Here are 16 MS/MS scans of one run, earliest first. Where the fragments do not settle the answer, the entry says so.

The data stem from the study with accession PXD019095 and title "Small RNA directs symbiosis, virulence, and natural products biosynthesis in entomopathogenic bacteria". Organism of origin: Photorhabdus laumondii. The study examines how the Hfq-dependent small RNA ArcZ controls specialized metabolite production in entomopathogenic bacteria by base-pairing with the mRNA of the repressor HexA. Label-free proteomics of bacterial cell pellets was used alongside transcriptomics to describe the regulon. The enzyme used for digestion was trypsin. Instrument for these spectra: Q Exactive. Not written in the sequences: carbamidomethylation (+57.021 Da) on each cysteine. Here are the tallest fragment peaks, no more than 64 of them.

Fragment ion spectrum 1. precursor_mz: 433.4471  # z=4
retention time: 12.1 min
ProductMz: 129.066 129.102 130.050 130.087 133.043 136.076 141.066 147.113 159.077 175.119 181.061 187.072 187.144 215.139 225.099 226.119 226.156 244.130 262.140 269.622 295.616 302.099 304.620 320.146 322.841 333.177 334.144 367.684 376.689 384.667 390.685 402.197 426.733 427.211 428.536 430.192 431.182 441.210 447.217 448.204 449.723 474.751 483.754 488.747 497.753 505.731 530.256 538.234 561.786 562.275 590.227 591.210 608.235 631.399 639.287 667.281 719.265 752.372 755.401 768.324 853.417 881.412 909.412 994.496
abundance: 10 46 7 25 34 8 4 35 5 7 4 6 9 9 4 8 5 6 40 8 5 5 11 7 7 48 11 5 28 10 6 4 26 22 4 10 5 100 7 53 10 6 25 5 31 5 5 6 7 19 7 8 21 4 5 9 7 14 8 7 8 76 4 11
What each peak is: y1 147.11; y2 262.14; y3 333.18; y4 448.20; y5 608.24; y5++ 304.62; b2 215.14; b6 752.37; b6++ 376.69; b7 881.41; b7++ 441.21; b8 994.50; b8++ 497.75; b9++ 562.28; y1-H2O 129.10; y1-NH3 130.09; y2-H2O 244.13; y4-H2O 430.19; y4-NH3 431.18; y5-H2O 590.23; y5-NH3 591.21; y5-H2O++ 295.62; y6-H2O 719.27; b6-H2O++ 367.68; b8-H2O++ 488.75; a2 187.14; a7 853.42; internal N[Deamidated]A-CO 159.08; internal N[Deamidated]A 187.07; internal N[Deamidated]AD 302.10; internal HRED 538.23; immonium C(cam) 133.04
Top candidate: LTHREDEIECN[Deamidated]ADK
Probability: 0.40
Other possibilities: none found

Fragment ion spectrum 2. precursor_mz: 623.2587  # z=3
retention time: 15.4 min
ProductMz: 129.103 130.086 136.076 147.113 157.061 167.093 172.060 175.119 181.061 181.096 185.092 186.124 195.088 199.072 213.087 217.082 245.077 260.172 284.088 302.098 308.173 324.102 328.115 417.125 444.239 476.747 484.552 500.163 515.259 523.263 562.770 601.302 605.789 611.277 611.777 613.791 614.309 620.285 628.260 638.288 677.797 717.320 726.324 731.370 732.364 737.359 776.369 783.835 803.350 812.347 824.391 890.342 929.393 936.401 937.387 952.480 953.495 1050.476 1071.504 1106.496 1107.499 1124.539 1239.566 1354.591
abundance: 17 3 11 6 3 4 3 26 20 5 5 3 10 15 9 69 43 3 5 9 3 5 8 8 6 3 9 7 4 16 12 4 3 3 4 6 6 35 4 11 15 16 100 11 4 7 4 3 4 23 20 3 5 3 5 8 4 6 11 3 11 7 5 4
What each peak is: y1 175.12; y4 523.26; y5 638.29; y6 737.36; y7 824.39; y8 952.48; y8++ 476.75; y10 1124.54; y10++ 562.77; y11 1239.57; y11++ 620.29; y12 1354.59; y12++ 677.80; y13++ 726.32; y14++ 783.84; y15++ 812.35; b2 245.08; b3 302.10; b4 417.13; y9-NH3 1050.48; y10-NH3 1107.50; y11-H2O++ 611.28; y11-NH3++ 611.78; y13-H2O++ 717.32; y15-H2O++ 803.35; b3-H2O 284.09; a2 217.08; internal DP-CO 185.09; internal DP 213.09; internal DPD 328.12; internal PDN[Deamidated]GD 500.16; internal PDN[Deamidated]GDK 628.26; immonium Y 136.08; y8 isotope 953.50
Top candidate: DEGDPDN[Deamidated]GDKSVDNAYR
Probability: 0.40
Other possibilities: none found

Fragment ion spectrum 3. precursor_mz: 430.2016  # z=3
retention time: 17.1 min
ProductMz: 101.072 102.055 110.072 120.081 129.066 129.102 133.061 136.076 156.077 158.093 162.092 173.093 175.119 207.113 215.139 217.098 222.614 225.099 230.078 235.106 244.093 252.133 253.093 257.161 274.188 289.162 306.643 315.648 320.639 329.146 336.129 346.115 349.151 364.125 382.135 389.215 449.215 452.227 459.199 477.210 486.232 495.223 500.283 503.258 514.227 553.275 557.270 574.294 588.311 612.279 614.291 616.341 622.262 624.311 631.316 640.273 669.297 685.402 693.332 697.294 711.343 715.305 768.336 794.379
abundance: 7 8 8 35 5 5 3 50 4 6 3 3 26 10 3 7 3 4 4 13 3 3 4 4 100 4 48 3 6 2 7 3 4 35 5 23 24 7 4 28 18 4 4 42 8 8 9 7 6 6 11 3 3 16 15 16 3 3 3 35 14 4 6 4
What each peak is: y1 175.12; y2 274.19; y3 389.22; y4 503.26; y4++ 252.13; y5 574.29; y6 631.32; y7 794.38; b3 382.14; b4 495.22; b6 715.31; y1-NH3 158.09; y2-NH3 257.16; y4-NH3 486.23; y5-NH3 557.27; y6-NH3 614.29; b3-H2O 364.13; b4-H2O 477.21; b5-H2O 640.27; b5-H2O++ 320.64; b6-H2O 697.29; b6-H2O++ 349.15; b7-H2O 768.34; a1 102.06; internal GA-CO 101.07; internal GA 129.07; internal N[Deamidated]H-CO 225.10; internal ND 230.08; internal N[Deamidated]H 253.09; internal NDV 329.15; immonium H 110.07; immonium Y 136.08
Top candidate: EN[Deamidated]HLYGANDVR
Probability: 0.95
Other possibilities: none found

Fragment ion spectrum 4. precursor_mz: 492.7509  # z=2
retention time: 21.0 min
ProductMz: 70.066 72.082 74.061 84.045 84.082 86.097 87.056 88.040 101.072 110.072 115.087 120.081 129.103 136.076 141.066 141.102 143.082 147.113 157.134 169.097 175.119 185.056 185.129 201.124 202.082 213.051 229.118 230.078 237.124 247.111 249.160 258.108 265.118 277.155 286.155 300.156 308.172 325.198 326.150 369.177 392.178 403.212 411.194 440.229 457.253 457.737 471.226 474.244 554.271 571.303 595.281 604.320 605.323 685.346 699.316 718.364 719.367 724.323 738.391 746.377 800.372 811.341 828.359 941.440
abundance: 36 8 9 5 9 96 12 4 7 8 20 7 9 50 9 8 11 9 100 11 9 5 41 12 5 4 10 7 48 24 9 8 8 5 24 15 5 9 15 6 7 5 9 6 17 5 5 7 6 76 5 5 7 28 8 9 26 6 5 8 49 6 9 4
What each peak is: y2 247.11; y3 403.21; y5 571.30; y5++ 286.16; y6 685.35; y7 800.37; b2 185.13; b3 300.16; b7 738.39; y4-NH3++ 229.12; y5-NH3 554.27; y7-NH3++ 392.18; a2 157.13; internal PA-CO 141.10; internal PA 169.10; internal DN-CO 202.08; internal DN 230.08; internal PAR 325.20; immonium P 70.07; immonium L/I 86.10; immonium N 87.06; immonium D 88.04
Top candidate: ALDNPARPM
Probability: 0.99
Other possibilities: none found

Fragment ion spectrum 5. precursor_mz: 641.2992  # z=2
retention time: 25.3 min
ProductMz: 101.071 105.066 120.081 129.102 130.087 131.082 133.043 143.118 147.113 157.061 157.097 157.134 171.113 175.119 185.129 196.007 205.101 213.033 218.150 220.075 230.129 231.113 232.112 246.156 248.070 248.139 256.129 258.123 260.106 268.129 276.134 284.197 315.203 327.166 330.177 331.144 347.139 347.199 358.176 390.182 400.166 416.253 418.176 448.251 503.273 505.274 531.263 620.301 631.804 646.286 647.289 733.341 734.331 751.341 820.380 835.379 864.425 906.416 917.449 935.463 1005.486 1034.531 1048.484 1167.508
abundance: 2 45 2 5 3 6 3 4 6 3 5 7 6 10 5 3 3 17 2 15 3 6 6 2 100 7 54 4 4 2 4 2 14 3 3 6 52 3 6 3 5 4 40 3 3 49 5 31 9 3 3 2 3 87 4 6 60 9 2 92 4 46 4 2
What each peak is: y1 175.12; y2 246.16; y4 448.25; y5 505.27; y6 620.30; y7 751.34; y8 864.43; y9 935.46; y10 1034.53; b2 248.07; b3 347.14; b4 418.18; b5 531.26; y3-NH3 330.18; y9-H2O 917.45; b4-H2O 400.17; a2 220.08; a4 390.18; a5 503.27; internal VA-CO 143.12; internal AI-CO 157.13; internal VA 171.11; internal AI 185.13; internal CV-CO 232.11; internal CV 260.11; internal VAI 284.20; internal CVA 331.14; immonium C(cam) 133.04
Top candidate: SCVAIMDGTTAR
Probability: 0.99
Other possibilities: none found

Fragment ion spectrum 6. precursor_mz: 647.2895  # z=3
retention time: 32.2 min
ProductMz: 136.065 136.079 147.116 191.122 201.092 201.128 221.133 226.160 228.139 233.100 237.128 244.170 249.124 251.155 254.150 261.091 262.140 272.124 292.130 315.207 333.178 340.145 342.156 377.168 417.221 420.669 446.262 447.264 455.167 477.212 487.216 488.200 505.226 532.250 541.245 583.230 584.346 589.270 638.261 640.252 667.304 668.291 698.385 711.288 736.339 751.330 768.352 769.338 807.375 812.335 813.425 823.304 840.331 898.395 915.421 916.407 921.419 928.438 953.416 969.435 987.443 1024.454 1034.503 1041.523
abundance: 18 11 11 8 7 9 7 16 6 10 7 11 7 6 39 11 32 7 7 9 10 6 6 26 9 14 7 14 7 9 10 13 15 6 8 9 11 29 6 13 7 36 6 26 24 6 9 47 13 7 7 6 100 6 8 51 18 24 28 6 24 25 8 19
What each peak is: y2 262.14; y3 377.17; y4 505.23; y5 668.29; y6 769.34; y7 916.41; y8 987.44; b3 340.15; b4 455.17; b5 583.23; b6 640.25; b7 711.29; b8 840.33; b8++ 420.67; b9 953.42; b9++ 477.21; b10 1024.45; y4-H2O 487.22; y4-NH3 488.20; y6-H2O 751.33; y7-H2O 898.40; y8-H2O 969.44; b8-NH3 823.30; a8 812.34; internal AE 201.09; internal FT-CO 221.13; internal FT 249.12; internal YQ 292.13
Top candidate: AMHDQGAELAFTYQN[Deamidated]DK
Probability: 0.98
Other possibilities: none found

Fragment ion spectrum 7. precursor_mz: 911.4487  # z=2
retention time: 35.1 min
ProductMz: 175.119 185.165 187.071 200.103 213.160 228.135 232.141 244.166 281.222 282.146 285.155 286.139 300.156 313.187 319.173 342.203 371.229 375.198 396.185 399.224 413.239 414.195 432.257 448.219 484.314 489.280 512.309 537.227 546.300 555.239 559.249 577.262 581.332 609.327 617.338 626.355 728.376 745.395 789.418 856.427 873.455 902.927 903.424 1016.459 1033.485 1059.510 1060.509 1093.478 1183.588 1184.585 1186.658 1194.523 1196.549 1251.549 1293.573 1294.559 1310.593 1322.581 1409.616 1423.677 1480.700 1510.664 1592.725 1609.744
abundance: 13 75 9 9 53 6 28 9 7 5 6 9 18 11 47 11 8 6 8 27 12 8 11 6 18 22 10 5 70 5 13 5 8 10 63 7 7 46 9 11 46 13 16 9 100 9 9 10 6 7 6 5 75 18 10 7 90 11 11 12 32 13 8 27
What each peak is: y1 175.12; y2 232.14; y3 319.17; y4 432.26; y5 489.28; y6 546.30; y7 617.34; y8 745.40; y9 873.46; y10 1033.49; y11 1196.55; y12 1310.59; y13 1423.68; y14 1480.70; y15 1609.74; b2 213.16; b3 342.20; b4 399.22; b5 512.31; b6 626.36; b7 789.42; y8-NH3 728.38; y9-NH3 856.43; y10-NH3 1016.46; y12-NH3 1293.57; y15-NH3 1592.73; b6-NH3 609.33; a2 185.17; a4 371.23; a5 484.31; internal EG 187.07; internal QA 200.10; internal LN 228.14; internal EGL-H2O 282.15; internal GLN 285.16; internal VEG 286.14; internal EGL 300.16; internal EGLN 414.20; internal GLNY 448.22; y12-NH3 isotope 1294.56
Top candidate: LVEGLNYCQQAGGLSGR
Probability: 0.99
Other possibilities: none found

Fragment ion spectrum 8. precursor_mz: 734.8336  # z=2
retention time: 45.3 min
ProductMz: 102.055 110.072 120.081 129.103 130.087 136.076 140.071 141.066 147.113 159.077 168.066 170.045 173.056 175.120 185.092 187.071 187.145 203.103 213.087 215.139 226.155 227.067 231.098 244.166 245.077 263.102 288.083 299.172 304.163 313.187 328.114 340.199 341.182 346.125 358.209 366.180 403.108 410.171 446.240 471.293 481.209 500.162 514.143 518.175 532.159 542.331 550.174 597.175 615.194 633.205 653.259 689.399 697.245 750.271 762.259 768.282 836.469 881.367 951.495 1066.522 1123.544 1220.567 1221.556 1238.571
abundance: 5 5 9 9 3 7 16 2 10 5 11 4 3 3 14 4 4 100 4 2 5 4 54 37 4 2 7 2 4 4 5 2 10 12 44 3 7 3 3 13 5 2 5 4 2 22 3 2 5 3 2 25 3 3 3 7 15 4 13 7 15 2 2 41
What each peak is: y1 147.11; y2 244.17; y3 358.21; y4 471.29; y5 542.33; y6 689.40; y7 836.47; y8 951.50; y9 1066.52; y10 1123.54; y11 1238.57; b2 231.10; b3 346.13; b5 518.18; b6 633.21; y1-H2O 129.10; y1-NH3 130.09; y2-H2O 226.16; y3-H2O 340.20; y3-NH3 341.18; y11-H2O 1220.57; b2-H2O 213.09; b3-H2O 328.11; b5-H2O 500.16; b6-H2O 615.19; b7-H2O 762.26; a2 203.10; internal N[Deamidated]G 173.06; internal EN[Deamidated]-H2O 227.07; internal EN[Deamidated] 245.08; internal DF 263.10; internal N[Deamidated]GD 288.08; internal AIN 299.17; internal FFA 366.18; internal N[Deamidated]GDD 403.11; internal DFF 410.17; internal FAIN 446.24; internal DFFA 481.21; immonium E 102.06; immonium F 120.08; y11-H2O isotope 1221.56
Top candidate: TEN[Deamidated]GDDFFAINPK
Probability: 0.99
Other possibilities: none found

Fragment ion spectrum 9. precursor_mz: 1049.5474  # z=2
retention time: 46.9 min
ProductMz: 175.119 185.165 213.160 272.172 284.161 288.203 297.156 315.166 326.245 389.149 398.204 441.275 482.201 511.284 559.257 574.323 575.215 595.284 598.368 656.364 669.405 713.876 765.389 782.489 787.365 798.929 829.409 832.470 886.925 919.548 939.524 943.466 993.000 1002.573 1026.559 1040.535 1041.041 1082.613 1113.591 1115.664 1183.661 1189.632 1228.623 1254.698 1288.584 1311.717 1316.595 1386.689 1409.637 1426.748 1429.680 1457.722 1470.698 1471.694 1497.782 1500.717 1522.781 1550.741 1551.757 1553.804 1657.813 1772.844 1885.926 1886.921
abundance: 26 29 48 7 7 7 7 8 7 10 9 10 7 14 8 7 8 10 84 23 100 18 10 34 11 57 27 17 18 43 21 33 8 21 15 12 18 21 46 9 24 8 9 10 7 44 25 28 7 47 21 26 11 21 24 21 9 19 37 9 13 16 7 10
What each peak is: y1 175.12; y2 288.20; y5 598.37; y6 669.41; y7 782.49; y8 919.55; y9 1082.61; y10 1183.66; y11 1254.70; y12 1311.72; y12++ 656.36; y13 1426.75; y13++ 713.88; y14 1497.78; y15 1657.81; y15++ 829.41; y16 1772.84; y16++ 886.93; y17 1885.93; y17++ 943.47; y18++ 993.00; b2 213.16; b3 326.25; b4 441.28; b7 787.37; b12 1316.60; b13 1429.68; b14 1500.72; a2 185.17; a12 1288.58; prec-H2O++ 1040.54; internal LDC 389.15; prec-H2O++ isotope 1041.04; y17 isotope 1886.92
Top candidate: IVLDCAN[Deamidated]GATYHIAPNVLR
Probability: 0.99
Other possibilities: none found

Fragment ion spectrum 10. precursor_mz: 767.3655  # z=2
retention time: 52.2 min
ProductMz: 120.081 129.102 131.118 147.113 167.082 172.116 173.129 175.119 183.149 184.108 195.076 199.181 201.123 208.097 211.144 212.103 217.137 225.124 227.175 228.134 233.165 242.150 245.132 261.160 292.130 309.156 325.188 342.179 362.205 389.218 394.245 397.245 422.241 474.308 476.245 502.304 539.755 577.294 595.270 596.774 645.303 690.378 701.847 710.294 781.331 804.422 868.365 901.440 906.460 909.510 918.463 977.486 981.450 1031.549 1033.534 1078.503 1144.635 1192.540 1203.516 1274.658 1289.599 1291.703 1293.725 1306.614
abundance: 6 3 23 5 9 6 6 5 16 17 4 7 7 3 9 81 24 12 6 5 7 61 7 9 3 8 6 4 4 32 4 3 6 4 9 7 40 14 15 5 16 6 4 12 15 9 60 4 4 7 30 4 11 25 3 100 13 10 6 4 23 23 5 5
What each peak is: y1 175.12; y5 595.27; y6 710.29; y7 781.33; y8 868.37; y9 981.45; y10 1078.50; y10++ 539.76; y11 1192.54; y11++ 596.77; y12 1289.60; y12++ 645.30; y13++ 701.85; b2 245.13; a2 217.14; internal PNP 309.16; internal LPN 325.19; internal LPNP 422.24
Top candidate: MLPNPISADMSAMR
Probability: 0.99
Other possibilities: none found

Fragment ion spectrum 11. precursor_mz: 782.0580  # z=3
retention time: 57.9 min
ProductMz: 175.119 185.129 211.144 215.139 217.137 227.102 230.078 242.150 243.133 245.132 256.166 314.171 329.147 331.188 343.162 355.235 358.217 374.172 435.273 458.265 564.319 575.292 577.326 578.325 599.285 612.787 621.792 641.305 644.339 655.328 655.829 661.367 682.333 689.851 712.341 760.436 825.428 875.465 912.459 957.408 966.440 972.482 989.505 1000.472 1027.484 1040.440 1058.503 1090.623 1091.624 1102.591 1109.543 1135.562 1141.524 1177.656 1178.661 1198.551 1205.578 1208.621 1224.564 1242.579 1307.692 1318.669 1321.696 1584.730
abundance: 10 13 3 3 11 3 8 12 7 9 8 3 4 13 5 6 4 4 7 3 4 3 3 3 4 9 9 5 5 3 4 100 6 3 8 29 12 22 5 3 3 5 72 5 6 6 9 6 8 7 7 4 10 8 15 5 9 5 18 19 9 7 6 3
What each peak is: y1 175.12; y3 435.27; y4 564.32; y5 661.37; y5++ 331.19; y6 760.44; y7 875.47; y8 989.51; y9 1102.59; b2 185.13; b3 314.17; b6 712.34; b7 825.43; b8 912.46; b9 1027.48; b10 1141.52; b11 1242.58; b11++ 621.79; b14 1584.73; y5-NH3 644.34; y8-NH3 972.48; b11-H2O 1224.56; b11-H2O++ 612.79; internal TI 215.14; internal PE 227.10; internal N[Deamidated]N 230.08; internal IE 243.13; internal NDV 329.15; internal IND 343.16; internal PEF 374.17
Top candidate: AIENFHISN[Deamidated]NTINDVPEFIR
Probability: 0.75
Other possibilities: AIENFHISNN[Deamidated]TINDVPEFIR - 0.25

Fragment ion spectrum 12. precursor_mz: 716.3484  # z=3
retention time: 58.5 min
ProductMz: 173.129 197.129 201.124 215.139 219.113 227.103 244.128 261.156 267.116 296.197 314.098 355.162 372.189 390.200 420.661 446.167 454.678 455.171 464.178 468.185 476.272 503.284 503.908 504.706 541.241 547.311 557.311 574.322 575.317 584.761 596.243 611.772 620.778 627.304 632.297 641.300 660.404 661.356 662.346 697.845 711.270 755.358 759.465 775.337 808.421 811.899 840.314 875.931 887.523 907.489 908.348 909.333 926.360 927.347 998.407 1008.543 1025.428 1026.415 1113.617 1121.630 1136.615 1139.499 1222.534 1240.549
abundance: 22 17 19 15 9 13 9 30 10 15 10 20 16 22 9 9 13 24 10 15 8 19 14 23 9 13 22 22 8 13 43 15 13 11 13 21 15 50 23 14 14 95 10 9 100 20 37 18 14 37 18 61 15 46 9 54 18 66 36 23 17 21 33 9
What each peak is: y2 261.16; y3 390.20; y4 503.28; y5 574.32; y6 661.36; y7 808.42; y8 907.49; y9 1008.54; y10 1121.63; b4 468.19; b5 596.24; b6 711.27; b7 840.31; b7++ 420.66; b8 927.35; b8++ 464.18; b9 1026.42; b10 1139.50; b11 1240.55; b11++ 620.78; y2-NH3 244.13; y3-H2O 372.19; b8-H2O 909.33; b8-H2O++ 455.17; b9-H2O++ 504.71; b11-H2O 1222.53; b11-H2O++ 611.77; a9 998.41; internal TV-CO 173.13; internal LT-H2O 197.13; internal TV 201.12; internal LT 215.14; y5 isotope 575.32
Top candidate: HSNEQN[Deamidated]ESVLTVFSAIENK
Probability: 0.95
Other possibilities: none found

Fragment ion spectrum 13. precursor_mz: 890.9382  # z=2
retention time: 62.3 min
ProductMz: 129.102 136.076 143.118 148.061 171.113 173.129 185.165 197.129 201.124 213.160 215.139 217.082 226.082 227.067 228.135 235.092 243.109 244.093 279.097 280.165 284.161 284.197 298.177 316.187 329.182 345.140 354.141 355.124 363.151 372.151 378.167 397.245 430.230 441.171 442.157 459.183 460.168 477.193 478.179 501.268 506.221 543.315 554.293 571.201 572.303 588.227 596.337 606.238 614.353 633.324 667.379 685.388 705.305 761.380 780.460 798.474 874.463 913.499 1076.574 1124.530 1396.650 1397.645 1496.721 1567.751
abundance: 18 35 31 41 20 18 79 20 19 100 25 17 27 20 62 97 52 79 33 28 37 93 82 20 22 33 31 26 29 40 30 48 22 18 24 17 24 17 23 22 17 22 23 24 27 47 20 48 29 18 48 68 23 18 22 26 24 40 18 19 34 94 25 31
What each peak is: y1 148.06; y2 235.09; y3 363.15; y4 478.18; y5 606.24; y6 705.31; b2 215.14; b3 316.19; b5 543.32; b6 614.35; b7 685.39; b8 798.47; b9 913.50; y2-H2O 217.08; y3-H2O 345.14; y4-H2O 460.17; y5-H2O 588.23; b2-H2O 197.13; b3-H2O 298.18; b4-H2O 397.25; b6-H2O 596.34; b7-H2O 667.38; b8-H2O 780.46; internal TV-CO 173.13; internal TV 201.12; internal VQ 228.14; internal QN[Deamidated] 244.09; internal DY 279.10; internal TVQ 329.18; internal QN[Deamidated]Q 372.15; internal DYV 378.17; internal TTVQ 430.23; internal QN[Deamidated]QS 459.18; internal DYVQ 506.22; immonium Y 136.08
Top candidate: ITTVQAAIDYVQN[Deamidated]QSE
Probability: 0.65
Other possibilities: ITTVQAAIDYVQ[Deamidated]NQSE - 0.30

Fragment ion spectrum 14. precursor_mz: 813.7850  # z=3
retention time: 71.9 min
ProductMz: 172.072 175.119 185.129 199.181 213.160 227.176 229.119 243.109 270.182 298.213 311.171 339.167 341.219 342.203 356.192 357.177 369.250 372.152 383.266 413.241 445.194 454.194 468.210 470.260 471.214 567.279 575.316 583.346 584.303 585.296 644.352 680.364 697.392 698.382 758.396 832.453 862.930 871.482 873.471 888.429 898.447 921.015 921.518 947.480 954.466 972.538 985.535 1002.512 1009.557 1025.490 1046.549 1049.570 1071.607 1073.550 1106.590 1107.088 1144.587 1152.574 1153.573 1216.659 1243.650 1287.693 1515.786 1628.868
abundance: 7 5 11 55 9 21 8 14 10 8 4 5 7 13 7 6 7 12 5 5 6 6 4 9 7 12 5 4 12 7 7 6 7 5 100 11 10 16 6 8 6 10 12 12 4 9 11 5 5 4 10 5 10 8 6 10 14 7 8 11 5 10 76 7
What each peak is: y1 175.12; y5 575.32; y7 832.45; y8 947.48; y9 1046.55; y11 1216.66; y12 1287.69; y12++ 644.35; y14 1515.79; y14++ 758.40; y15 1628.87; y16++ 871.48; y17++ 921.02; y18++ 985.54; y20++ 1049.57; y21++ 1106.59; b2 227.18; b3 341.22; b7 697.39; b7-NH3 680.36; a2 199.18; internal NG 172.07; internal VL 213.16; internal EV 229.12; internal NGA 243.11; internal GLV 270.18; internal EVL 342.20; internal INGA 356.19; internal GAEV 357.18; internal NGAE 372.15; internal AEVL 413.24; y17++ isotope 921.52; y21++ isotope 1107.09
Top candidate: LINGAEVLIPMAGLVDKEAELSR at M+1
Probability: 0.90
Other possibilities: LIN[Deamidated]GAEVLIPMAGLVDKEAELSR - 0.10

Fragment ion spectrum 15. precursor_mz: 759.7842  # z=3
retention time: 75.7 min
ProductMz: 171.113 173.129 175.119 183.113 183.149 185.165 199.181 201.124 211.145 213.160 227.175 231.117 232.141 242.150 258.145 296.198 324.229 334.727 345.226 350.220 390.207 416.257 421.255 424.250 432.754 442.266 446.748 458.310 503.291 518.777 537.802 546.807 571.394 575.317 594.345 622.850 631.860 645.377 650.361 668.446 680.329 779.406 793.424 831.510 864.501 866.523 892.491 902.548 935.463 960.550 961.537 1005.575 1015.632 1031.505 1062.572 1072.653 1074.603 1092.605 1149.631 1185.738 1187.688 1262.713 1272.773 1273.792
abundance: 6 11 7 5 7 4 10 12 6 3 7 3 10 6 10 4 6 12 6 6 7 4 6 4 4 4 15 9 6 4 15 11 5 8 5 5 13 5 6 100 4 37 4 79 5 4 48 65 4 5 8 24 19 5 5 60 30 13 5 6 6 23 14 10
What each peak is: y1 175.12; y2 232.14; y3 345.23; y4 458.31; y5 571.39; y6 668.45; y6++ 334.73; y7 831.51; y7++ 416.26; y8 902.55; y9 1015.63; y10 1072.65; y11 1185.74; y12 1272.77; b2 213.16; b3 350.22; b4 421.26; b6 650.36; b7 779.41; b7++ 390.21; b8 892.49; b8++ 446.75; b9 1005.58; b9++ 503.29; b10 1092.61; b10++ 546.81; b12 1262.71; b12++ 631.86; b10-H2O 1074.60; b10-H2O++ 537.80; b11-H2O 1187.69; b11-H2O++ 594.35; b12-H2O++ 622.85; a2 185.17; a8 864.50; internal LG 171.11; internal IS-CO 173.13; internal IS-H2O 183.11; internal PI-CO 183.15; internal LI-CO 199.18; internal IS 201.12; internal PI 211.15; internal LI 227.18; internal GLA 242.15; internal SLG 258.15; internal PIL 324.23; y12 isotope 1273.79
Top candidate: VLHATQELISLGLAYPILIGR
Probability: 0.99
Other possibilities: none found

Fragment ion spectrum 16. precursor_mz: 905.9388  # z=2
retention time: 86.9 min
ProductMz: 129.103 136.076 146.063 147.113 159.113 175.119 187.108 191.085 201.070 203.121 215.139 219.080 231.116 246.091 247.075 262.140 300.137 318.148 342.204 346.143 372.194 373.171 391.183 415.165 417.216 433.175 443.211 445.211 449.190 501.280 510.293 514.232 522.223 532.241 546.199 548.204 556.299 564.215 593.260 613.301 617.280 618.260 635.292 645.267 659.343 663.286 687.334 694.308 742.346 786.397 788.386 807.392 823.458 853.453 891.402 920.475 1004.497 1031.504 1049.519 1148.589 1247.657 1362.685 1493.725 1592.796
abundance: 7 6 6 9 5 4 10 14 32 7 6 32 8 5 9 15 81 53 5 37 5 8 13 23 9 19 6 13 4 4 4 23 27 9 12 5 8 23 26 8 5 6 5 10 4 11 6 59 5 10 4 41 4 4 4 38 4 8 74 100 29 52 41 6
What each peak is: y1 147.11; y2 262.14; y3 391.18; y4 522.22; y5 593.26; y6 694.31; y7 807.39; y8 920.48; y9 1049.52; y10 1148.59; y11 1247.66; y12 1362.69; y13 1493.73; y14 1592.80; b2 219.08; b3 318.15; b4 449.19; b5 564.22; b6 663.29; b8 891.40; y1-H2O 129.10; y3-H2O 373.17; y9-H2O 1031.50; y14-NH3++ 788.39; b2-H2O 201.07; b3-H2O 300.14; a2 191.09; a6 635.29; internal SV-CO 159.11; internal SV 187.11; internal VM-CO 203.12; internal IT 215.14; internal VM 231.12; internal MD 247.08; internal VEL 342.20; internal VMD 346.14; internal ITAM 417.22; internal SVMD 433.18; internal DVVE 443.21; internal VMDV 445.21
Top candidate: MSVMDVVELITAMEDK
Probability: 0.99
Other possibilities: none found